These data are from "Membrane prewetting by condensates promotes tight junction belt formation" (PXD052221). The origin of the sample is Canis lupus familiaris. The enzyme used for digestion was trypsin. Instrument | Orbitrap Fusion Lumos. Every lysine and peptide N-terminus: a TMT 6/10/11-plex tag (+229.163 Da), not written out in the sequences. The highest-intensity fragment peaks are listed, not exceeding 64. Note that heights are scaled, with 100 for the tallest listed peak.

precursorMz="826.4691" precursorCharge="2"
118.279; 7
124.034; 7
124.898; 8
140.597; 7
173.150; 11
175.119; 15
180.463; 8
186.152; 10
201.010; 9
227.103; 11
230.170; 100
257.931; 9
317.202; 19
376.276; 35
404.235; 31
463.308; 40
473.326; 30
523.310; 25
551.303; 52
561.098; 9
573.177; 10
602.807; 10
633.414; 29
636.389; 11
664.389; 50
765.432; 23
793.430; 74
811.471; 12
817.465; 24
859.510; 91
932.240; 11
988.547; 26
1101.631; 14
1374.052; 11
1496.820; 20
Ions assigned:
376.276 y1
463.308 y2
633.414 y4
859.510 y6
988.547 y7
1101.631 y8
317.202 b1
404.235 b2
551.303 b3
664.389 b4
793.430 b5
523.310 a3
636.389 a4
765.432 a5
817.465 prec-H2O 2+
227.103 int(EP)
230.170 cleaved tag
Suggested sequence: SSFLEPEGLSK
Chance of being right: 99%
Other contenders: none in contention
Molecular formula: C69[13C]8H124N14[15N]2O23
Theoretical neutral mass: 1650.9234 Da
Backbone bonds with an ion: 8 of 10
Order not fixed by the main ion series: P6-E7, G8-L9